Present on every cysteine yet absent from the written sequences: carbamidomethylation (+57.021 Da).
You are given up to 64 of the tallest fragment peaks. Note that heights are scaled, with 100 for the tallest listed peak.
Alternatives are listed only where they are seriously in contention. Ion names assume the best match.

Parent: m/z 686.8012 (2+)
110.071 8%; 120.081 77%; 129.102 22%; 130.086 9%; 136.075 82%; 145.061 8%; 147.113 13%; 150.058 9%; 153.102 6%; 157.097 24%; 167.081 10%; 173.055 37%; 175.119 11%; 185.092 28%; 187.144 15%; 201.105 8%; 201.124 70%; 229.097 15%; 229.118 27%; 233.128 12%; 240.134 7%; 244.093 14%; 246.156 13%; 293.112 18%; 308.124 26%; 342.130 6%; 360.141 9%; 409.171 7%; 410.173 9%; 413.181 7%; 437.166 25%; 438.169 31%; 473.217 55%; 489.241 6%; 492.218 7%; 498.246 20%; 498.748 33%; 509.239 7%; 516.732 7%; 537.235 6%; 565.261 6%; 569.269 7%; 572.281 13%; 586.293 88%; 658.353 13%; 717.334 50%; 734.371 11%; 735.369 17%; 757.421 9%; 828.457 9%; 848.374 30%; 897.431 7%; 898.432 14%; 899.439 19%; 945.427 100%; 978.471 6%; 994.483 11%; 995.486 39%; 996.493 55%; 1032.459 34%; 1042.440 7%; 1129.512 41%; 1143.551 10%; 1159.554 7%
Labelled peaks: 175.119 y1; 246.156 y2; 489.241 y4; 586.293 y5; 717.334 y6; 848.374 y7; 945.427 y8; 473.217 y8^2; 1032.459 y9; 516.732 y9^2; 1129.512 y10; 565.261 y10^2; 173.055 b2; 244.093 b3; 569.269 y5-17; 145.061 a2; 360.141 int. PMM; 413.181 int. PSPM
Suggested sequence: DGAPSPMMPNEAR - 99%
Mods: none | Formula: C55H89N17O20S2 | Mass error: -2.4 ppm | Explained intensity: 37% | Bonds covered: 10 of 12 | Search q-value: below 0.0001 | Residues whose order the peaks leave open: D1-G2, N10-E11

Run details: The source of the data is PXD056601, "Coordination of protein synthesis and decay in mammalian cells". The sample analysed here came from Mus musculus. The peptides result from digestion with trypsin. Peptides were fragmented with HCD and the spectra were recorded on Orbitrap Exploris 480.